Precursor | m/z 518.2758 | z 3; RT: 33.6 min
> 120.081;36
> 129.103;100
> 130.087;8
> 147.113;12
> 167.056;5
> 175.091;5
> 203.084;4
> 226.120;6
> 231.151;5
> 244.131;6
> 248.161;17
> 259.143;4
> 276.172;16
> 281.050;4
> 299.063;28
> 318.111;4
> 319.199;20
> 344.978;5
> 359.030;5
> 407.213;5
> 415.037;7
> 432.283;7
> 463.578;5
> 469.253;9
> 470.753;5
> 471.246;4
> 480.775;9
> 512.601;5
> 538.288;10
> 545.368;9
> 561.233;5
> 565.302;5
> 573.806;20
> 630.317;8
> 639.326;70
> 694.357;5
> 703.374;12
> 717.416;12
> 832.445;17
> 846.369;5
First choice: FKMADKDGDLIATK
Conf.: 0.99
Mods: none; Monoisotopic mass: 1551.7967 Da; Mass error: +5.7 ppm; Share of listed intensity explained: 81%; From protein: Calumenin (CALU, O43852); Position in protein: 160-173; Organism: Homo sapiens; Observed mass: 1551.806 Da; Residues whose order the peaks leave open: G8-D9
Peak identities: 120.081 [F immonium]; 129.103 [y1-H2O]; 130.087 [y1-NH3]; 147.113 [y1]; 175.091 [MA-CO internal]; 203.084 [MA internal]; 244.131 [DK internal]; 248.161 [y2]; 259.143 [b2-NH3]; 276.172 [b2]; 318.111 [MAD internal]; 319.199 [y3]; 407.213 [b3]; 432.283 [y4]; 469.253 [y13(3+)]; 480.775 [y9(2+)]; 512.601 [parent-NH3(3+)]; 538.288 [y10(2+)]; 545.368 [y5]; 573.806 [y11(2+)]; 630.317 [y12-H2O(2+)]; 639.326 [y12(2+)]; 703.374 [y13(2+)]; 717.416 [y7]; 832.445 [y8]

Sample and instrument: The biological material was derived from Homo sapiens. Proteolysis was carried out with trypsin. Fragment ions were generated by HCD.